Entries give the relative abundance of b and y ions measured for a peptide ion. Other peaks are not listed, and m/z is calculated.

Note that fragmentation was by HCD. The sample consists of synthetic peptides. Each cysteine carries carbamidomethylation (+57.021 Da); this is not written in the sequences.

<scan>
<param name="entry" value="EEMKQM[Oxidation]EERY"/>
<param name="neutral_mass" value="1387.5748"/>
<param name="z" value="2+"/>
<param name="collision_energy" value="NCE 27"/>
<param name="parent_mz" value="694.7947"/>
<mz>259.0925 338.1823 390.1329 467.2249 500.2318 518.2279 565.7521 596.2675 604.2578 630.2734 646.2865 743.3029 871.3615 922.3645 999.4564 1051.4071 1130.4969</mz>
<height>38 15 11 30 36 6 100 13 40 17 13 32 70 9 26 6 15</height>
<ann>"b_2" "y_2" "b_3" "y_3" "y_7^2" "b_4" "y_8^2" "y_4" "b_9^2" "y_9^2" "b_5" "y_5" "y_6" "b_7" "y_7" "b_8" "y_8"</ann>
</scan>

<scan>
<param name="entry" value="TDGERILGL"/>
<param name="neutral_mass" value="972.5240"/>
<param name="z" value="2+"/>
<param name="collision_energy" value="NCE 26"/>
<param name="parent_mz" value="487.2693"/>
<mz>132.1019 189.1234 217.0819 571.3926 672.3311 700.4352 757.4567 785.4152 842.4366 872.4836</mz>
<height>88 50 38 12 19 6 100 44 19 25</height>
<ann>"y_1" "y_2" "b_2" "y_5" "b_6" "y_6" "y_7" "b_7" "b_8" "y_8"</ann>
</scan>

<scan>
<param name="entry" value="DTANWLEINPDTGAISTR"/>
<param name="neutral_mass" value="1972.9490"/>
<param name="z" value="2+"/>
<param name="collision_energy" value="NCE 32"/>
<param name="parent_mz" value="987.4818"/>
<mz>175.1190 217.0819 276.1666 288.1190 363.1987 402.1619 476.2827 588.2413 604.3413 701.3253 705.3890 820.4159 830.3679 917.4687 943.4520 1031.5116 1144.5957 1273.6383 1386.7223 1572.8016</mz>
<height>7 8 3 5 15 20 8 26 8 10 42 6 9 100 3 89 53 65 50 8</height>
<ann>"y_1" "b_2" "y_2" "b_3" "y_3" "b_4" "y_4" "b_5" "y_6" "b_6" "y_7" "y_8" "b_7" "y_9" "b_8" "y_10" "y_11" "y_12" "y_13" "y_14"</ann>
</scan>

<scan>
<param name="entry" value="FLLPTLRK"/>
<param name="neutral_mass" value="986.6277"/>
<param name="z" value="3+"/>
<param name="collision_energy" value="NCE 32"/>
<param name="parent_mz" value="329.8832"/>
<mz>147.1128 259.1765 261.1598 303.2139 307.7029 416.2980 517.3456 614.3984</mz>
<height>3 2 12 5 63 25 75 100</height>
<ann>"y_1" "y_4^2" "b_2" "y_2" "y_5^2" "y_3" "y_4" "y_5"</ann>
</scan>

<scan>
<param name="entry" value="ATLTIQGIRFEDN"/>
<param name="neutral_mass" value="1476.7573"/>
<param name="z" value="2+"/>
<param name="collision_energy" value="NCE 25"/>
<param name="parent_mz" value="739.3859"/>
<mz>133.0608 173.0921 248.0877 286.1761 377.1303 387.2238 477.7902 489.7356 500.3079 524.1987 546.2776 596.8015 615.8457 628.3665 653.3435 673.3591 680.2998 685.3879 703.8674 793.3839 798.4720 850.4053 954.5731 978.4639 1091.5480 1101.6415 1192.5957 1230.6841 1305.6797 1345.7111</mz>
<height>9 12 22 6 4 46 1 5 14 13 7 7 2 8 16 6 50 5 1 12 3 84 20 100 38 7 32 12 6 3</height>
<ann>"y_1" "b_2" "y_2" "b_3" "y_3" "b_4" "b_9^2" "y_8^2" "b_5" "y_4" "y_9^2" "y_10^2" "b_11^2" "b_6" "y_11^2" "b_12^2" "y_5" "b_7" "y_12^2" "y_6" "b_8" "y_7" "b_9" "y_8" "y_9" "b_10" "y_10" "b_11" "y_11" "b_12"</ann>
</scan>

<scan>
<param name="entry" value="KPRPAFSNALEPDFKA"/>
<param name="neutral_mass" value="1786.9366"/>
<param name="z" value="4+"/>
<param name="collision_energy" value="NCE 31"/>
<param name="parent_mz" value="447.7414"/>
<mz>218.1499 289.1526 300.1680 349.2108 365.2183 382.2561 392.7269 449.7483 480.2453 485.2669 541.8089 577.2980 606.3302 706.3406 784.4464 898.4894 969.5265</mz>
<height>15 32 1 2 18 1 6 54 9 100 18 41 4 5 3 7 8</height>
<ann>"y_2" "y_5^2" "b_8^3" "b_6^2" "y_3" "b_3" "b_7^2" "b_8^2" "y_4" "b_9^2" "b_10^2" "y_5" "b_11^2" "y_6" "b_7" "b_8" "b_9"</ann>
</scan>

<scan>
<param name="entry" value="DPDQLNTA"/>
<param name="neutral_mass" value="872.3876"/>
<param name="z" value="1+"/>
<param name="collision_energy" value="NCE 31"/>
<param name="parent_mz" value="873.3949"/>
<mz>191.1026 213.0870 305.1456 328.1139 418.2296 456.1725 546.2882 569.2566 683.2995 784.3472</mz>
<height>2 25 2 32 1 100 2 64 14 8</height>
<ann>"y_2" "b_2" "y_3" "b_3" "y_4" "b_4" "y_5" "b_5" "b_6" "b_7"</ann>
</scan>

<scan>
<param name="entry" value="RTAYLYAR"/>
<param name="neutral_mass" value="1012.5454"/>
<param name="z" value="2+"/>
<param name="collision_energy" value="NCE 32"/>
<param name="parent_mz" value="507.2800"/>
<mz>175.1190 246.1561 258.1561 303.1739 329.1932 384.7056 409.2194 420.2242 492.2565 522.3035 605.3406 685.3668 756.4039 768.4039 839.4410 857.4516</mz>
<height>100 7 3 2 3 2 8 2 17 10 49 11 25 33 29 46</height>
<ann>"y_1" "y_2" "b_2" "b_5^2" "b_3" "b_6^2" "y_3" "b_7^2" "b_4" "y_4" "b_5" "y_5" "y_6" "b_6" "b_7" "y_7"</ann>
</scan>